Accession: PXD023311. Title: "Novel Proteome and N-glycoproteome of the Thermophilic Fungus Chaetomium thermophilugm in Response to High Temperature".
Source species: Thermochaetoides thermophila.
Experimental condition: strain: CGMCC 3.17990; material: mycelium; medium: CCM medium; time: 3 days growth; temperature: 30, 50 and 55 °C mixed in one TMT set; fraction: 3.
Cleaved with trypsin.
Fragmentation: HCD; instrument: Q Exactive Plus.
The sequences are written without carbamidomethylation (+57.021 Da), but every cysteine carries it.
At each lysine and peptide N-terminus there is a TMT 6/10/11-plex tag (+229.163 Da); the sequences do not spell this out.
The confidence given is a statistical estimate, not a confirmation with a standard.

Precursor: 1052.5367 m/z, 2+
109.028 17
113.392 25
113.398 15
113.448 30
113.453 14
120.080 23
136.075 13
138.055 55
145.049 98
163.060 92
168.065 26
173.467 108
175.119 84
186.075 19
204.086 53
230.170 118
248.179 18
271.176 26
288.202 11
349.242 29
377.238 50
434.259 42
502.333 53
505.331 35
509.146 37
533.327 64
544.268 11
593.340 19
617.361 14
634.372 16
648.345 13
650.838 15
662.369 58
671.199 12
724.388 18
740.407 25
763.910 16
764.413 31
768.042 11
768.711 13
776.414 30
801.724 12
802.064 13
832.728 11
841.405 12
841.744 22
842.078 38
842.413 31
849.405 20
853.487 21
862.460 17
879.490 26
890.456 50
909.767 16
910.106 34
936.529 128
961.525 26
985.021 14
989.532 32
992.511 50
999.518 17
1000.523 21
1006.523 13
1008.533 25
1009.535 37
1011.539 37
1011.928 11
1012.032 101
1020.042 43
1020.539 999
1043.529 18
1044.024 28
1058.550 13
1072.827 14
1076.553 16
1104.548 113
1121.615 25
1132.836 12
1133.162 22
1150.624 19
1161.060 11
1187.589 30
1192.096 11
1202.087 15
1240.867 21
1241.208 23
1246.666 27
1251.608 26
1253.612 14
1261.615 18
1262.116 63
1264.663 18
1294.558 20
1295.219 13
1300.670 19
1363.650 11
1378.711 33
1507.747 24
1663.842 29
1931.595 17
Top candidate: FGVENNVDM[Oxidation]IFASFIR (confident)
PTMs: oxidation on M9; Elemental formula: C93[13C]4H147N22[15N]O27S; Calculated mass: 2103.0662 Da; Precursor mass error: -3.5 ppm; Share of listed intensity explained: 56%; Protein's organism: Chaetomium thermophilum; Neutral mass: 2103.059 Da
Interpreted peaks: 175.119 (y1), 288.202 (y2), 593.340 (y5), 740.407 (y6), 853.487 (y7), 1000.523 (y8), 377.238 (b1), 434.259 (b2), 533.327 (b3), 662.369 (b4), 776.414 (b5), 890.456 (b6), 989.532 (b7), 1104.548 (b8), 271.176 (y2-NH3), 936.529 (y8-CH4SO), 1150.624 (y10-CH4SO), 1264.663 (y11-CH4SO), 1378.711 (y12-CH4SO), 1507.747 (y13-CH4SO), 1663.842 (y15-CH4SO), 1187.589 (b9-CH4SO), 1300.670 (b10-CH4SO), 349.242 (a1), 505.331 (a3), 634.372 (a4), 862.460 (a6), 961.525 (a7), 1076.553 (a8), 1020.539 (prec-CH4SO 2+), 1043.529 (prec-H2O 2+), 1044.024 (prec-NH3 2+), 120.080 (immonium F), 230.170 (tag ion)